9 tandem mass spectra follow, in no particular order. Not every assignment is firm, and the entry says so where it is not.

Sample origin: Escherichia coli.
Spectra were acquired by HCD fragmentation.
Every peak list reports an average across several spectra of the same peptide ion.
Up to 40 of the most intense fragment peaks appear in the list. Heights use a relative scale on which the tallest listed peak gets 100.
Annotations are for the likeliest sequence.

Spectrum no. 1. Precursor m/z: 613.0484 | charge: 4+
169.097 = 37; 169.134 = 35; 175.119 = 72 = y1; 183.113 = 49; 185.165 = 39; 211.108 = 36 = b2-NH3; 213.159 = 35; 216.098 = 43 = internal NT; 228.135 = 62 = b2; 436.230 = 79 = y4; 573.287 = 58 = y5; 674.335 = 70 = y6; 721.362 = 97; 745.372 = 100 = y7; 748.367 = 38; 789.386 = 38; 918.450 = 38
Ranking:
1) INTGVGFFDHM[Oxidation]LDQIATHGGFR	fairly confident, 90%
Modifications: oxidation on M11
Monoisotopic mass: 2448.1645 Da
Protein match: Histidine biosynthesis bifunctional protein HisB (hisB, P06987)

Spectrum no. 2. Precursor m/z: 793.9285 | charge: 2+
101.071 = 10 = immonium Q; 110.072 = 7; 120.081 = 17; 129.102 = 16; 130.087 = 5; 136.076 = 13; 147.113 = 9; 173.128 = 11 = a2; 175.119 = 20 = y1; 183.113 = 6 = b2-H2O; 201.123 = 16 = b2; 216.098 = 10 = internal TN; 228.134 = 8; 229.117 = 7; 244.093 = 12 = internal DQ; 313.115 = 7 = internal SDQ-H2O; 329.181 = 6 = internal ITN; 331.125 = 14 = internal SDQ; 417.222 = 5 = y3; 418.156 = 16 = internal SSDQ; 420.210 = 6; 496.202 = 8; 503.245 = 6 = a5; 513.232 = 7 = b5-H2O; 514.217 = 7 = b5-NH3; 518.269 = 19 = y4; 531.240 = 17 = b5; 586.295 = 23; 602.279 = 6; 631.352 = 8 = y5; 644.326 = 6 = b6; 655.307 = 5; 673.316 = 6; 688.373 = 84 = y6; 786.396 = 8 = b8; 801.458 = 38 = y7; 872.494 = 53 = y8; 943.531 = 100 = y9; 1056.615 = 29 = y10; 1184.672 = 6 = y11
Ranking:
1) ISSDQIAAIGITNQR	confident, 99%
Modifications: none
Monoisotopic mass: 1585.8424 Da
Protein match: Glycerol kinase (glpK, P0A6F3)

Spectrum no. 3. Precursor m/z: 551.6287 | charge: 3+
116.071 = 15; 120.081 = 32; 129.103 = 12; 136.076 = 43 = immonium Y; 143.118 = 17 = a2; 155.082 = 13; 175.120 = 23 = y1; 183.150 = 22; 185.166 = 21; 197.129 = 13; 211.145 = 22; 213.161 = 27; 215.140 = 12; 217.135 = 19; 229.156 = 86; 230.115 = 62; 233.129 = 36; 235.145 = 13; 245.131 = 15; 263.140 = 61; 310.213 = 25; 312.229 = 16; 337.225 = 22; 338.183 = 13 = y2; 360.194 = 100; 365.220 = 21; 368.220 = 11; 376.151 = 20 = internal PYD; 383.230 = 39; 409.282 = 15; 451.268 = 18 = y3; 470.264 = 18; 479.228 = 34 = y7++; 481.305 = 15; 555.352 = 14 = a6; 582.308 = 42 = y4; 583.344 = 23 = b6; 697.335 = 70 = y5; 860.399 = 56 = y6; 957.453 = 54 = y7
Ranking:
1) IGLELGLPYDMLYR	confident, 99%
Modifications: none
Monoisotopic mass: 1651.8644 Da
Protein match: GMP synthase [glutamine-hydrolyzing] (guaA, P04079)

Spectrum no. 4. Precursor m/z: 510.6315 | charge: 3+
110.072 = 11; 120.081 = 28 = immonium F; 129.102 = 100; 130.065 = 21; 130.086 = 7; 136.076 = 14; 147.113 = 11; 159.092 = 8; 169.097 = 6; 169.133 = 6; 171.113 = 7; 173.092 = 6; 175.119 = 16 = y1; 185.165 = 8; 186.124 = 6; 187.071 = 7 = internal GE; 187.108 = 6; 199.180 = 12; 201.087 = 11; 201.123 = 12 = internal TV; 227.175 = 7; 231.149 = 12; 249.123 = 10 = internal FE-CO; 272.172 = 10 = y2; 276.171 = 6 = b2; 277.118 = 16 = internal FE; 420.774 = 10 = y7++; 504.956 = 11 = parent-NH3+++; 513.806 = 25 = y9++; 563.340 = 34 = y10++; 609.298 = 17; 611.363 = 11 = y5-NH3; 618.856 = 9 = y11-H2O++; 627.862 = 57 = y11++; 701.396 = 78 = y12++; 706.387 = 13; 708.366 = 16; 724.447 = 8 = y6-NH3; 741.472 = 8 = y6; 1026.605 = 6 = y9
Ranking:
1) KFEVGEVITVRPR	confident, 99%
Modifications: none
Monoisotopic mass: 1528.8726 Da
Protein match: Lipophilic envelope-spanning tunnel protein B (letB, P76272)

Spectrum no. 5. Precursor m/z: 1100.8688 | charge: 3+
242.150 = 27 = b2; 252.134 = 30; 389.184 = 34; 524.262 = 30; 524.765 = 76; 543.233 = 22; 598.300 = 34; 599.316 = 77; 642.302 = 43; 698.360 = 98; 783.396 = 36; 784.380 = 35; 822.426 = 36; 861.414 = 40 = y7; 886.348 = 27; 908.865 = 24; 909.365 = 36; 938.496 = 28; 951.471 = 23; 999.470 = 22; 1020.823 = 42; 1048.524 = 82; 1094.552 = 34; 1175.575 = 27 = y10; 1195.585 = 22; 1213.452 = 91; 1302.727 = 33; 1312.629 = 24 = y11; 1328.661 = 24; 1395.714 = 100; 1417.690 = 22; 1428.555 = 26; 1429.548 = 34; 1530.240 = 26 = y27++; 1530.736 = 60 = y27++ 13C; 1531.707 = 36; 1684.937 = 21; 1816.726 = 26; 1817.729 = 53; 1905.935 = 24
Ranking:
1) IQPETDDDSIGGHFLHLLHGEKPSQSWEK	tentative, 60%
2) anything else	tentative, 40%

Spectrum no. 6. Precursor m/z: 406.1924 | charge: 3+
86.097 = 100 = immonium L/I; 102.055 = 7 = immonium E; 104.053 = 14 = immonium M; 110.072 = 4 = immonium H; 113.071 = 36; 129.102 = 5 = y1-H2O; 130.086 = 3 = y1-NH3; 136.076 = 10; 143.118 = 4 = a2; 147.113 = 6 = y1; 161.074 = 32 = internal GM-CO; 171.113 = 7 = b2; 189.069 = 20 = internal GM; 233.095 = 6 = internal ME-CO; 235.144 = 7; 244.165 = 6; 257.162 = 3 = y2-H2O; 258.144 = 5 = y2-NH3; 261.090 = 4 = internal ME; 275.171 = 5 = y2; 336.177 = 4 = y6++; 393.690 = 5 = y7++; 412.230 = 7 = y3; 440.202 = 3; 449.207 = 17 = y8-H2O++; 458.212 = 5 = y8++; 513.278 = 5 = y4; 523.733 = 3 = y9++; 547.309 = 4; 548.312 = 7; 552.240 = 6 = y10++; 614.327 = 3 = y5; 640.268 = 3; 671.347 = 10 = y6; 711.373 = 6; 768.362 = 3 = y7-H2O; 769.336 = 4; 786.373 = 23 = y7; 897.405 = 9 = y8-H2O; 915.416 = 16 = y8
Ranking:
1) IGMEN[Deamidated]GTTHQK	confident, 99%
Modifications: deamidation on N5
Monoisotopic mass: 1215.5554 Da
Protein match: ABC transporter arginine-binding protein 1 (artJ, P30860)

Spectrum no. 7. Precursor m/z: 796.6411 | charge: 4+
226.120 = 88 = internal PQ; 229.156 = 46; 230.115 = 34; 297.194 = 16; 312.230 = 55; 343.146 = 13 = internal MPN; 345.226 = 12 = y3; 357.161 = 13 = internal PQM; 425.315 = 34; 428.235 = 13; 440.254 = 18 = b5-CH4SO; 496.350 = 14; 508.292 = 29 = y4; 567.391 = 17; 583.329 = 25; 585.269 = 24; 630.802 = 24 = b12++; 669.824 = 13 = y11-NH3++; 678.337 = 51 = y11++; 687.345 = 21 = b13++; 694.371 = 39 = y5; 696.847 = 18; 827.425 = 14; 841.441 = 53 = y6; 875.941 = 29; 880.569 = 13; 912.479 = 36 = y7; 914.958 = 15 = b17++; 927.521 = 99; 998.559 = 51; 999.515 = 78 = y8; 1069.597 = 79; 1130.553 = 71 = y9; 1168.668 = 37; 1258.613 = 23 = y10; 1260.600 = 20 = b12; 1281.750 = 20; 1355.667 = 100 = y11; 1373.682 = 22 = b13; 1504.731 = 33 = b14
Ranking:
1) IAATM[Oxidation]ENAQKGEIMPNIPQMSAFWYAVR	fairly confident, 90%
Modifications: oxidation on M5
Monoisotopic mass: 3182.5351 Da
Protein match: Maltose/maltodextrin-binding periplasmic protein (malE, P0AEX9)

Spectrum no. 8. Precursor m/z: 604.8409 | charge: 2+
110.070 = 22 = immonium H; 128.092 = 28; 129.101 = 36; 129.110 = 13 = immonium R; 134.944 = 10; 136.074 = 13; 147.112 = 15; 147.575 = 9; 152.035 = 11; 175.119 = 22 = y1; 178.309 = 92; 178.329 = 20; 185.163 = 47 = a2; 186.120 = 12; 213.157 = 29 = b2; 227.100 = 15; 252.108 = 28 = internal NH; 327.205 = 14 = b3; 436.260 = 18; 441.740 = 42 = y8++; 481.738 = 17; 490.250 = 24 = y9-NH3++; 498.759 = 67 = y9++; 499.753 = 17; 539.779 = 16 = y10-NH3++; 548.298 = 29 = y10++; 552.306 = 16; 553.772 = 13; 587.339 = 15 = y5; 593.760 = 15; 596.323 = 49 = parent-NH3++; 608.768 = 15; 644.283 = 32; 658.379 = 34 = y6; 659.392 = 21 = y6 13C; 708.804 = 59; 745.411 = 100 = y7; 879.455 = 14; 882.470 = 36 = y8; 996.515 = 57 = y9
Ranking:
1) IVNHSAVEALR	confident, 99%
Modifications: none
Monoisotopic mass: 1207.6673 Da
Protein match: Inorganic triphosphatase (ygiF, P30871)

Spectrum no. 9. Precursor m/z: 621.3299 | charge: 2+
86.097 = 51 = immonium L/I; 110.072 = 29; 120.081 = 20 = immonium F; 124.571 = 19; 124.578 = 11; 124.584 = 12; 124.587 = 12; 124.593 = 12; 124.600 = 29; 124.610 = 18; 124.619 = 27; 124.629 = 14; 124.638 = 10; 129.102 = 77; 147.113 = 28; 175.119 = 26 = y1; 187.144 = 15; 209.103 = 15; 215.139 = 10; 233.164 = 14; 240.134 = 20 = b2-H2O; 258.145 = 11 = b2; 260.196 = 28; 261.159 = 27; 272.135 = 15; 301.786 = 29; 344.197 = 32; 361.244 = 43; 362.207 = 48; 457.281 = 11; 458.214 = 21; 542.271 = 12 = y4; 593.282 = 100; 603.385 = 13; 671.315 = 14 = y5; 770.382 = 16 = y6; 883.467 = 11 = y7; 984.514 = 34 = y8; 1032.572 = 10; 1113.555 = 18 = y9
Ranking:
1) KETLVEYGFR	confident, 99%
Modifications: none
Monoisotopic mass: 1240.6452 Da
Protein match: UvrABC system protein B (uvrB, P0A8F8)